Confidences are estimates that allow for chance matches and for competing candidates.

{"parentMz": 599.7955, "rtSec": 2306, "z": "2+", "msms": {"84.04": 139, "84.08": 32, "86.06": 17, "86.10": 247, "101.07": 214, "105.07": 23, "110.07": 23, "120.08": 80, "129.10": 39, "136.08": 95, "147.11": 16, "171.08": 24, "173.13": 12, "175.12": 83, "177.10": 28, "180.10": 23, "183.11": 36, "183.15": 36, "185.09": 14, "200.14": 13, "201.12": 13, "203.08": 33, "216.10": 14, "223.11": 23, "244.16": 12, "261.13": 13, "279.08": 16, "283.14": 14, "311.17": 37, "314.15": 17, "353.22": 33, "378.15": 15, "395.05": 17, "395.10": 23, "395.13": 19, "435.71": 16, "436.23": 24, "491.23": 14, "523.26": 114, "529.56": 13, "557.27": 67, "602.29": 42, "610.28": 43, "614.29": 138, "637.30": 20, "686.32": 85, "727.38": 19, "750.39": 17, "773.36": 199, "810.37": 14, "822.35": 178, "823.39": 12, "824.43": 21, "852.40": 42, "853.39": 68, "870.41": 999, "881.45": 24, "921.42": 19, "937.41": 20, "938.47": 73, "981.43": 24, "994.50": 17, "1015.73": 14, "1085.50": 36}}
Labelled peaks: imm Q-NH3 = 84.04; imm L/I = 86.10; imm Q = 101.07; imm F = 120.08; imm Y = 136.08; a2 = 173.13; y1 = 175.12; b2-H2O = 183.11; internal PS = 185.09; b2 = 201.12; internal SQ = 216.10; b3-H2O = 311.17; y7 2+ = 435.71; y3 = 436.23; y4 = 523.26; y5 = 686.32; y6 = 773.36; y7-H2O = 852.40; y7-NH3 = 853.39; y7 = 870.41; y8-NH3 = 981.43; y9 = 1085.50
Sequence: LSQPSYSFNR
ID confidence: near certain
Mods: none; Molecular formula: C53H79N15O17; Calculated mass: 1197.5778 Da; Backbone bonds with an ion: 8 of 9; Source protein: Neuropeptide-Like Protein (G4VD53); Protein positions: 51-60
Likely also present: M(+15.99)MVPDC(+57.02)QFR, 2+, precursor 600.25. Ions: b2 = 279.08; b3 = 378.15; y4 = 610.28; y6 = 822.35; y7 = 921.42

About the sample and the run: The analysed material came from Schistosoma mansoni. Protease: trypsin. These spectra were measured on Q Exactive HF.